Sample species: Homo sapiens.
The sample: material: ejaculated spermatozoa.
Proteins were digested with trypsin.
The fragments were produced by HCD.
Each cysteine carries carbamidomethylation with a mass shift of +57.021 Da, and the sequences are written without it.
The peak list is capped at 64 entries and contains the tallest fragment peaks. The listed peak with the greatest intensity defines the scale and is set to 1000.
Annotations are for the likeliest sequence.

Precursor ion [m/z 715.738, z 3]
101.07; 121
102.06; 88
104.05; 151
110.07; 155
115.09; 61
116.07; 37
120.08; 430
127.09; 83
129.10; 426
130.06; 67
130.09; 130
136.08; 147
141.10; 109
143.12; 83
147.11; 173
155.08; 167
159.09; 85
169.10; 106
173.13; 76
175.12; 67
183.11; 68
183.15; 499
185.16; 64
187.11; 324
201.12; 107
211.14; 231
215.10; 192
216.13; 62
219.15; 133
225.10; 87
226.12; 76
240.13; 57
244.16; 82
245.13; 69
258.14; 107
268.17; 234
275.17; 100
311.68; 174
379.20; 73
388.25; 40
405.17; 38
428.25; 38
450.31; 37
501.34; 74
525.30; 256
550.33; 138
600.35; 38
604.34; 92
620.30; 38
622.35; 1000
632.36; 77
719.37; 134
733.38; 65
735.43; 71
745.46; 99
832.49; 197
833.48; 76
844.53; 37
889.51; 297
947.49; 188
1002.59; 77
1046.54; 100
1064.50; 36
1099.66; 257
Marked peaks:
y6: 622.35
internal PL-CO: 183.15
immonium F: 120.08
y1-H2O: 129.10
a2: 187.11
y9: 889.51
y11: 1099.66
y5: 525.30
internal PLG: 268.17
internal PL: 211.14
y8: 832.49
b2: 215.10
b8: 947.49
y6++: 311.68
y1: 147.11
internal GP: 155.08
y11++: 550.33
y1-NH3: 130.09
immonium Q: 101.07
internal IS: 201.12
b9: 1046.54
y6-H2O: 604.34
immonium E: 102.06
internal GP-CO: 127.09
y2: 244.16
y10: 1002.59
internal IS-CO: 173.13
internal PPPS: 379.20
y7: 735.43
internal IS-H2O: 183.11
internal SK: 216.13
y4: 428.25
internal FQE: 405.17
Leading candidate: DVISKFQEVPLGPLPPPSPK
Confidence in the match: 0.99
Runners-up: n/a
Chemical formula: C101H161N23O28 | Calculated monoisotopic mass: 2144.1881 Da | Matched intensity: 72% | Protein: Beta-galactosidase-1-like protein (GLB1L, Q6UWU2) | Position in protein: 350-369 | Taxon: Homo sapiens | Order not shown by the fragments: D1-V2, I3-E8, P17-S18